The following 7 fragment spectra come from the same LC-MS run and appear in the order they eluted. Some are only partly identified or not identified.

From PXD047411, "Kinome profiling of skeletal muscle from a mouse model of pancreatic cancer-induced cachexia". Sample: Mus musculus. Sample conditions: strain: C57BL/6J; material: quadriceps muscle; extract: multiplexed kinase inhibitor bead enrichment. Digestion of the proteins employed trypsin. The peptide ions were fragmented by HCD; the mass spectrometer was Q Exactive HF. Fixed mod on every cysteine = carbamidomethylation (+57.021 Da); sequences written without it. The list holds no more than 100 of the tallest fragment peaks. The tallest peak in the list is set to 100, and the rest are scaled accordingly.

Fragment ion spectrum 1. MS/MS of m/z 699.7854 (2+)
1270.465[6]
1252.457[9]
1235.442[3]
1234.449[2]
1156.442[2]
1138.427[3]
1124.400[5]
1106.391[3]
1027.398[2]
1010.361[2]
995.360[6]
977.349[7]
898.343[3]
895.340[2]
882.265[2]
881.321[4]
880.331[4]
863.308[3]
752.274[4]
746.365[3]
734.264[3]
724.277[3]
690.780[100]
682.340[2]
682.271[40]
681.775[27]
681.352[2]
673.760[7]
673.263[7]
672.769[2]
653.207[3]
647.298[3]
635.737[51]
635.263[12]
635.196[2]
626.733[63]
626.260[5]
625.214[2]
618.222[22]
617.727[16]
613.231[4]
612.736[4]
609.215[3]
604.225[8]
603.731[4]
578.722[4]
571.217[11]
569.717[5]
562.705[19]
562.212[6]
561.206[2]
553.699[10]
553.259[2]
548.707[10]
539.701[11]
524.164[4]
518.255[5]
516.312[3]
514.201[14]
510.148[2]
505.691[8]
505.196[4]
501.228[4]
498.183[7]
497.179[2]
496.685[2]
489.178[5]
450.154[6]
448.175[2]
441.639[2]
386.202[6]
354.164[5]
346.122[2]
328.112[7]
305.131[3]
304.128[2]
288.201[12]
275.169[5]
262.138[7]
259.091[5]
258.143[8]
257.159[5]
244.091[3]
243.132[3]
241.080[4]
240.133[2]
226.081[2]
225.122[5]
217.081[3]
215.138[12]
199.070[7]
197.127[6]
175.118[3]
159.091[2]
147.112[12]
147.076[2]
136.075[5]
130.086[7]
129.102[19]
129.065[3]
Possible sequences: not identified

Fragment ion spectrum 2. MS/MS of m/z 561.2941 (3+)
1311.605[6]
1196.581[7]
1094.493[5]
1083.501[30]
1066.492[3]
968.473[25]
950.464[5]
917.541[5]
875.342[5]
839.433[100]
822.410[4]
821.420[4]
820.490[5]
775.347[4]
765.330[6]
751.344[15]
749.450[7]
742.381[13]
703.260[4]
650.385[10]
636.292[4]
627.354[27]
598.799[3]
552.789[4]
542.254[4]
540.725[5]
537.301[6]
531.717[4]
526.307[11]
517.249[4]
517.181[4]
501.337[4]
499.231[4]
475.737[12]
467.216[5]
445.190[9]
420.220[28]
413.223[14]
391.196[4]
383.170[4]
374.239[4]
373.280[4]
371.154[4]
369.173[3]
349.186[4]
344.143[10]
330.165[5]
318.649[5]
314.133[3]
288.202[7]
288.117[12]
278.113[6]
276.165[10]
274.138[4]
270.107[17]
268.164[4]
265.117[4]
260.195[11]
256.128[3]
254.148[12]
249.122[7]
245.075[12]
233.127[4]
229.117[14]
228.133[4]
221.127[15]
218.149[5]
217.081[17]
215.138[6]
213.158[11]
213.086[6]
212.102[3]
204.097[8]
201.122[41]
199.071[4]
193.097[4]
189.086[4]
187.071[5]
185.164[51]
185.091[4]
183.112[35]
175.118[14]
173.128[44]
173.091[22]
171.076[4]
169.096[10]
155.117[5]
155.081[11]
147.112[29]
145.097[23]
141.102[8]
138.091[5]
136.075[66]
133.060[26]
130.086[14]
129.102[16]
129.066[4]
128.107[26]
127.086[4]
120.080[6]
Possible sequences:
#1 M(ox)THLHEPAVLYNLK	highly likely
#2 MTH(ox)LHEPAVLYNLK	less likely
The site of the modification is ambiguous.
Molecular formula: C76H120N20O21S; Error: -3.1 ppm; Cleavages seen: 10 of 13
Assigned peaks (top candidate): 147.112 is y1 | 260.195 is y2 | 374.239 is y3 | 537.301 is y4 | 650.385 is y5 | 749.450 is y6 | 820.490 is y7 | 917.541 is y8 | 499.231 is b4 | 636.292 is b5 | 318.649 is b5 2+ | 765.330 is b6 | 383.170 is b6 2+ | 467.216 is b8 2+ | 129.102 is y1-H2O | 130.086 is y1-NH3 | 185.091 is b2-CH4SO | 136.075 is imm(Y)

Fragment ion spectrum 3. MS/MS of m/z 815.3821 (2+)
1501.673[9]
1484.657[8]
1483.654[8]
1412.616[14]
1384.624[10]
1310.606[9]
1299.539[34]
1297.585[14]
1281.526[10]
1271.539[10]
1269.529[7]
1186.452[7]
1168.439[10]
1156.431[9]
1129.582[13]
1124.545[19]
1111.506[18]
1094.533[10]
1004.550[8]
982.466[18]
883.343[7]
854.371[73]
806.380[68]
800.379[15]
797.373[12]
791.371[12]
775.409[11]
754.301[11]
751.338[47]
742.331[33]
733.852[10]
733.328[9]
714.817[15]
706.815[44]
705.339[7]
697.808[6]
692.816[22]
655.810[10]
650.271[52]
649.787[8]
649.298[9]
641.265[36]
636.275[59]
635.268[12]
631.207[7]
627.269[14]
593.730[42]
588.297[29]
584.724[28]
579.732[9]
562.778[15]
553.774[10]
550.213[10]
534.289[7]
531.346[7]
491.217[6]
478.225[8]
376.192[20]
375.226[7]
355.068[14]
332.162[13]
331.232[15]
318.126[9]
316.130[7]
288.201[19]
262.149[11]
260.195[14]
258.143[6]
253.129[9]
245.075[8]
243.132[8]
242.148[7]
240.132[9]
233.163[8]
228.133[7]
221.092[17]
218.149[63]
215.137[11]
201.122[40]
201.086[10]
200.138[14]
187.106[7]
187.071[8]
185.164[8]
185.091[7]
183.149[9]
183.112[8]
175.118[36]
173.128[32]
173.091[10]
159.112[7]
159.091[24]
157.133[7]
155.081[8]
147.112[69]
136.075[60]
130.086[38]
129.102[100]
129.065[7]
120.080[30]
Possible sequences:
#1 YGVGEPLESESLIAK + a calcium ion in place of two protons (+37.947 Da) (site open)	highly likely
Assigned peaks: 147.112 is y1 | 218.149 is y2 | 331.232 is y3 | 531.346 is y5 | 1124.545 is y10 | 562.778 is y10 2+ | 1310.606 is y12 | 655.810 is y12 2+ | 705.339 is y13 2+ | 733.852 is y14 2+ | 221.092 is b2 | 883.343 is b8 | 1186.452 is b11 | 1299.539 is b12 | 1412.616 is b13 | 1483.654 is b14 | 129.102 is y1-H2O | 130.086 is y1-NH3 | 200.138 is y2-H2O | 201.122 is y2-NH3 | 553.774 is y10-H2O 2+ | 1168.439 is b11-H2O | 1281.526 is b12-H2O | 1271.539 is a12 | 1384.624 is a13 | 806.380 is p-H2O 2+ | 136.075 is imm(Y) | 1484.657 is b14 isotope

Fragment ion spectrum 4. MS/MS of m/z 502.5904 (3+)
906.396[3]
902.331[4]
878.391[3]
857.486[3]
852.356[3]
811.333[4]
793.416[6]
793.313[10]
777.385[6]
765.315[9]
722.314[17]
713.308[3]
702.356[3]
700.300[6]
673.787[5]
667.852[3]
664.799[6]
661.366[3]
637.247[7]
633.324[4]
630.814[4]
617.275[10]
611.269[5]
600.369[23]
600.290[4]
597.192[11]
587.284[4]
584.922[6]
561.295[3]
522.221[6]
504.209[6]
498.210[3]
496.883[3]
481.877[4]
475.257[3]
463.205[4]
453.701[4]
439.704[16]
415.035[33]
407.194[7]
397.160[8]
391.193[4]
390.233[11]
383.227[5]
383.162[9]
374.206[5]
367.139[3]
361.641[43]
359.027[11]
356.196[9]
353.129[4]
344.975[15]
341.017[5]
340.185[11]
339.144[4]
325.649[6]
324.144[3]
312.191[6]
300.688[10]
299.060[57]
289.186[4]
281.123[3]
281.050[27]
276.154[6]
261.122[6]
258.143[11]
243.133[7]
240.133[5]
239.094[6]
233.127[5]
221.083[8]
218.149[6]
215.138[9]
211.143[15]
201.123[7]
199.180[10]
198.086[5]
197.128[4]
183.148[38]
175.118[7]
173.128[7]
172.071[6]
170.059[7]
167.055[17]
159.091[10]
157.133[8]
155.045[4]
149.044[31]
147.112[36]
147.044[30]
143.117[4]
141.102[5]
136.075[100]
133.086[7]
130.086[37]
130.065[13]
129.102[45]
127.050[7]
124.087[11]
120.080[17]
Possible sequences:
#1 GNNVLADAIPITAAK with a calcium ion in place of two protons (+37.947 Da) (unlocalised)	highly likely
Assigned peaks: 147.112 is y1 | 218.149 is y2 | 289.186 is y3 | 390.233 is y4 | 600.369 is y6 | 300.688 is y6 2+ | 561.295 is y11 2+ | 667.852 is y13 2+ | 172.071 is b2 | 793.313 is b8 | 906.396 is b9 | 129.102 is y1-H2O | 130.086 is y1-NH3 | 201.123 is y2-NH3 | 155.045 is b2-NH3 | 765.315 is a8

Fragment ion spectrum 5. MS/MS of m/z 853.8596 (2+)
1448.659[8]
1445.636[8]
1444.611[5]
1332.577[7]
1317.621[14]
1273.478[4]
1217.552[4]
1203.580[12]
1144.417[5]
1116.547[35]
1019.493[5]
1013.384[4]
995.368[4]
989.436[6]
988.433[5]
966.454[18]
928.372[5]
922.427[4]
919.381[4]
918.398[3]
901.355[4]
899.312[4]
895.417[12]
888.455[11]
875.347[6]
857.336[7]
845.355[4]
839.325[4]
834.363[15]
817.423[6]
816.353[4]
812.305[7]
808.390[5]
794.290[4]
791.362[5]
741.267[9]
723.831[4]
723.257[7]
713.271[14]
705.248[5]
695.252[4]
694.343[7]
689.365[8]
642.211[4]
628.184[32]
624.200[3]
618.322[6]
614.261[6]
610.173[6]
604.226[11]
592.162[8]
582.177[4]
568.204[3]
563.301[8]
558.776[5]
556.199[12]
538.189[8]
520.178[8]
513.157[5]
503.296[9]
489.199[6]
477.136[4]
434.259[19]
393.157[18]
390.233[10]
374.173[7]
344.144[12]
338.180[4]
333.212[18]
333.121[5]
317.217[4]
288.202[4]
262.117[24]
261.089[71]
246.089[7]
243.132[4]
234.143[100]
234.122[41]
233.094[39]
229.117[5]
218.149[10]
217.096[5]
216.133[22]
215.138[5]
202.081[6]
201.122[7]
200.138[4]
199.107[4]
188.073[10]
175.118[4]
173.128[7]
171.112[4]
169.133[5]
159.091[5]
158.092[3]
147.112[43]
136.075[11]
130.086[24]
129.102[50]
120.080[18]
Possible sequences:
#1 MEIDDLASNMETVSK, carrying an aluminium ion in place of three protons (+23.958 Da) at an undetermined site	highly likely
Assigned peaks: 147.112 is y1 | 234.143 is y2 | 333.212 is y3 | 434.259 is y4 | 563.301 is y5 | 694.343 is y6 | 808.390 is y7 | 895.417 is y8 | 966.454 is y9 | 261.089 is b2 | 374.173 is b3 | 489.199 is b4 | 628.184 is b5 | 741.267 is b6 | 812.305 is b7 | 1013.384 is b9 | 1144.417 is b10 | 129.102 is y1-H2O | 130.086 is y1-NH3 | 216.133 is y2-H2O | 791.362 is y7-NH3 | 610.173 is b5-H2O | 723.257 is b6-H2O | 794.290 is b7-H2O | 995.368 is b9-H2O | 233.094 is a2 | 713.271 is a6 | 173.128 is int TV-CO | 201.122 is int TV | 202.081 is int SN | 215.138 is int EI-CO | 229.117 is int ID | 243.132 is int EI | 246.089 is int NM | 333.121 is int SNM

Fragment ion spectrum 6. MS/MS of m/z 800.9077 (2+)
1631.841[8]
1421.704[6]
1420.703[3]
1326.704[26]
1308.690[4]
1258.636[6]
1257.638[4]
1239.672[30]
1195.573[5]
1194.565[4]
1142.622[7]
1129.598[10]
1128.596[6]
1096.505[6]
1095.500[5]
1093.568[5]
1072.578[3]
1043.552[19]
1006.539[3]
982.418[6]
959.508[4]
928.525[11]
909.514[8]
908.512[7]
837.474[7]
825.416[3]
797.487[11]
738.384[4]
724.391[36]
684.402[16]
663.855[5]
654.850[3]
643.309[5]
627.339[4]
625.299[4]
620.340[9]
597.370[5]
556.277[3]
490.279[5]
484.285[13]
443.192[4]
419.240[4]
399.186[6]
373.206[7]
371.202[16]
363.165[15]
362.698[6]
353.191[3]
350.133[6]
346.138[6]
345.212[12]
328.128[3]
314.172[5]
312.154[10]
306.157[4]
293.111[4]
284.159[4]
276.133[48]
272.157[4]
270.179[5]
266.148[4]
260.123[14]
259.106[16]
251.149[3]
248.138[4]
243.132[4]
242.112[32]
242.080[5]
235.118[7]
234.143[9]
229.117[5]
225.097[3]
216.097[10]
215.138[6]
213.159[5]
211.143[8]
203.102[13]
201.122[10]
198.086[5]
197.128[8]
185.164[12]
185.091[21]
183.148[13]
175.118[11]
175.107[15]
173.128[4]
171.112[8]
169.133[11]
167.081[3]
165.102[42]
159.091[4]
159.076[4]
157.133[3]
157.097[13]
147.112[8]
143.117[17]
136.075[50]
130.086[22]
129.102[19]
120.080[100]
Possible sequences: no reliable match

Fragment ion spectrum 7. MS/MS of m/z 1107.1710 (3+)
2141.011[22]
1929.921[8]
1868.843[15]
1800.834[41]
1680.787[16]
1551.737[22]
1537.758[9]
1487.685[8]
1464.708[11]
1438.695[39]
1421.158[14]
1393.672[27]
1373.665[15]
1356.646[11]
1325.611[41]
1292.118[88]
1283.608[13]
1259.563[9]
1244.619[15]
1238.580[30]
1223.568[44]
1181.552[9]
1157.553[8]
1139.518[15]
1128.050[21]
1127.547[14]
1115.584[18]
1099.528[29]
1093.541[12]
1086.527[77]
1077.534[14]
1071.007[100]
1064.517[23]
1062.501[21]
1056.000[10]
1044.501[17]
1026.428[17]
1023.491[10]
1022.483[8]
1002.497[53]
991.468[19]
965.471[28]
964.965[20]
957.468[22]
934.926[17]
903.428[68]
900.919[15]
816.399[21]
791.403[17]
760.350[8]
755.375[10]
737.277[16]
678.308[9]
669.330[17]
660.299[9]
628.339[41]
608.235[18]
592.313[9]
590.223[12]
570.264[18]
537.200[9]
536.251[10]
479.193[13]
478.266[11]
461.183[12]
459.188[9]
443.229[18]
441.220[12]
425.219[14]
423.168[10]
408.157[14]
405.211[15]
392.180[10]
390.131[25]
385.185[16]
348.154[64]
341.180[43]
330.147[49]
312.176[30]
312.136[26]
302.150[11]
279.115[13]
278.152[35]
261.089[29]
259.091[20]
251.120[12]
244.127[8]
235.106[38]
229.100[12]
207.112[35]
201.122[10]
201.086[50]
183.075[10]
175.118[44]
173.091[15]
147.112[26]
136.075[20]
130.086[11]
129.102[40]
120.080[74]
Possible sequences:
#1 EAFMEEPMTIPDKPNSEEEIVSFVEEHR	almost certain
Molecular formula: C144H219N35O51S2; Error: -4.5 ppm; Cleavages seen: 21 of 27
Assigned peaks: 175.118 is y1 | 312.176 is y2 | 441.220 is y3 | 570.264 is y4 | 669.330 is y5 | 816.399 is y6 | 903.428 is y7 | 1002.497 is y8 | 1115.584 is y9 | 1244.619 is y10 | 1373.665 is y11 | 1800.834 is y15 | 900.919 is y15 2+ | 964.965 is y16 2+ | 1022.483 is y17 2+ | 2141.011 is y18 | 1071.007 is y18 2+ | 1127.547 is y19 2+ | 1292.118 is y22 2+ | 1356.646 is y23 2+ | 1421.158 is y24 2+ | 201.086 is b2 | 348.154 is b3 | 479.193 is b4 | 608.235 is b5 | 737.277 is b6 | 760.350 is b13 2+ | 1062.501 is y18-NH3 2+ | 1283.608 is y22-NH3 2+ | 183.075 is b2-H2O | 330.147 is b3-H2O | 461.183 is b4-H2O | 590.223 is b5-H2O | 173.091 is a2 | 207.112 is int SF-CO | 229.100 is int PM | 235.106 is int SF | 244.127 is int DK | 251.120 is int FM-CO | 259.091 is int EE | 261.089 is int ME | 279.115 is int FM | 341.180 is int PDK | 390.131 is int MEE | 408.157 is int FME | 443.229 is int PMTI | 459.188 is int EPMT | 537.200 is int FMEE | 120.080 is imm(F) | 965.471 is y16 2+ isotope | 1128.050 is y19 2+ isotope